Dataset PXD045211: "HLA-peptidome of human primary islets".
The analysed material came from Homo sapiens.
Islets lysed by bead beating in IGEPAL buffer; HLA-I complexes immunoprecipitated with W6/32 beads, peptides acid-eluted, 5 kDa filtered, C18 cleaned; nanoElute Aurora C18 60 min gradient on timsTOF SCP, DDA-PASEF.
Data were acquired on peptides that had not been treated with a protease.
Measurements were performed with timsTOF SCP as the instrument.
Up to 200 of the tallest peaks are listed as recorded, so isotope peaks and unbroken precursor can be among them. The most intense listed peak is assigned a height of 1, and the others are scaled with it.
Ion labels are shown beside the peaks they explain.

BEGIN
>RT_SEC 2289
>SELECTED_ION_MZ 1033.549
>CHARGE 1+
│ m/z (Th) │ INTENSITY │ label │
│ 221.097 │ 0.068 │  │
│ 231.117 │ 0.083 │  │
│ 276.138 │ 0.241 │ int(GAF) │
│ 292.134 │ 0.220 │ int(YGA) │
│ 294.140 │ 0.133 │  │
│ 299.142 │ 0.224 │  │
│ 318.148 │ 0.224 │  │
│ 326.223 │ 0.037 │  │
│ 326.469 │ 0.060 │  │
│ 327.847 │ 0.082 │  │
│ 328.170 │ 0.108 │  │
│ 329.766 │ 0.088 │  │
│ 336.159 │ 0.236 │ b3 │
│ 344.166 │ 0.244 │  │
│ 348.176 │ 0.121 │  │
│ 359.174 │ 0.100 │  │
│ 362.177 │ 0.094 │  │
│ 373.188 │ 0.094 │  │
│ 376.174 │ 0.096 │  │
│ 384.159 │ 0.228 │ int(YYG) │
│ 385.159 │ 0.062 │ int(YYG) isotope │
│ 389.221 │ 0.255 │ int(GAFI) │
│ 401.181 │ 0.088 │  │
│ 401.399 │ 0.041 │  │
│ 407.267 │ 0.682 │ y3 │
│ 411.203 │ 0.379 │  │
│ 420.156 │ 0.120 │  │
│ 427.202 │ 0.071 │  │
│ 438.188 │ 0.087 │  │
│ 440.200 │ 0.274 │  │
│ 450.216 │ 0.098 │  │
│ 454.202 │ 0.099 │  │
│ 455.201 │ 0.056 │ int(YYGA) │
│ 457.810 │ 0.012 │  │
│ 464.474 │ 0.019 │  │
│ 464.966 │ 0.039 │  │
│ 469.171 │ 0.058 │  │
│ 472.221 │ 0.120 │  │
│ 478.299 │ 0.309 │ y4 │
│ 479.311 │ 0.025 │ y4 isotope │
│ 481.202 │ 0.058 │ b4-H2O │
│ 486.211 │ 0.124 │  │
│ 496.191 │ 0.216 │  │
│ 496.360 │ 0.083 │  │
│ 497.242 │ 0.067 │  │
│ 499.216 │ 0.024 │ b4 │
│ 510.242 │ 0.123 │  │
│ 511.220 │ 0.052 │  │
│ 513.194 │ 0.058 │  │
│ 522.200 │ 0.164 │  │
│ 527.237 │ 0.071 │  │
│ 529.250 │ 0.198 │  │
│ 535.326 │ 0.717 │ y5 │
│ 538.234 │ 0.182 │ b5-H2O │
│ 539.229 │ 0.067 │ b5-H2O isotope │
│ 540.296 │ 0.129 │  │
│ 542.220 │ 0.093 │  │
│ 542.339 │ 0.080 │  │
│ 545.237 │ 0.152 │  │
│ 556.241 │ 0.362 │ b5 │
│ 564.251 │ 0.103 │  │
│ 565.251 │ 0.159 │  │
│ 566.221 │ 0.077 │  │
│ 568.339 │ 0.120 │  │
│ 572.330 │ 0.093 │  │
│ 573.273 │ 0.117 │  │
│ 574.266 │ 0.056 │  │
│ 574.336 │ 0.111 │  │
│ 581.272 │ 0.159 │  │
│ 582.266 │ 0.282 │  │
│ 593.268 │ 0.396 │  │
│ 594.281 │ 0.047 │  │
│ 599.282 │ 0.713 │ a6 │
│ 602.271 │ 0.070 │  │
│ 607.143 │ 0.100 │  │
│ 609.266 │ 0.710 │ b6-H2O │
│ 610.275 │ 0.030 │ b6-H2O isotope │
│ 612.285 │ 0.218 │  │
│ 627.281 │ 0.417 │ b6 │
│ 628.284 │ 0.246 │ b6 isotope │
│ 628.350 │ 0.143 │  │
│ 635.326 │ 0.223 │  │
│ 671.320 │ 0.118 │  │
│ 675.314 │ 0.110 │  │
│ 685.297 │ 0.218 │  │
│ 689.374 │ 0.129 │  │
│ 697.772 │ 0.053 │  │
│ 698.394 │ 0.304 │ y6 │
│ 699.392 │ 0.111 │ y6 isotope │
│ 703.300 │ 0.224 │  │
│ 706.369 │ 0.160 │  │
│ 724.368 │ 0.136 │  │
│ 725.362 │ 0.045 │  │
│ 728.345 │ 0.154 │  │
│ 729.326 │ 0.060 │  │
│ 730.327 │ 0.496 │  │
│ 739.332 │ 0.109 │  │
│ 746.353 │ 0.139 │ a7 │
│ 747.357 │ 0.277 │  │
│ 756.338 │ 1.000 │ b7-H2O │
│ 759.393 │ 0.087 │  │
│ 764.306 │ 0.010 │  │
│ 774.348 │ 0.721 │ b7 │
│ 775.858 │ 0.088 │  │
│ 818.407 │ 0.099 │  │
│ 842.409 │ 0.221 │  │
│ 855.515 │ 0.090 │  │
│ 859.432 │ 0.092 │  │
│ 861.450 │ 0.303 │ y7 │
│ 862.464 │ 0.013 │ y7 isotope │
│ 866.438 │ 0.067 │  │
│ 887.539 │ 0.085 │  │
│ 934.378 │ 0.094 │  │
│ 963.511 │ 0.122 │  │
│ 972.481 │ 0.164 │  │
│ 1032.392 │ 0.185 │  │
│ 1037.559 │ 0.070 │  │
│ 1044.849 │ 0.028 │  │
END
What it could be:
1) ATYYGAFIK (0.99)
Chemical formula: C51H72N10O13
Measured neutral mass: 1032.542 Da
Order taken from the database: A1-T2, I8-K9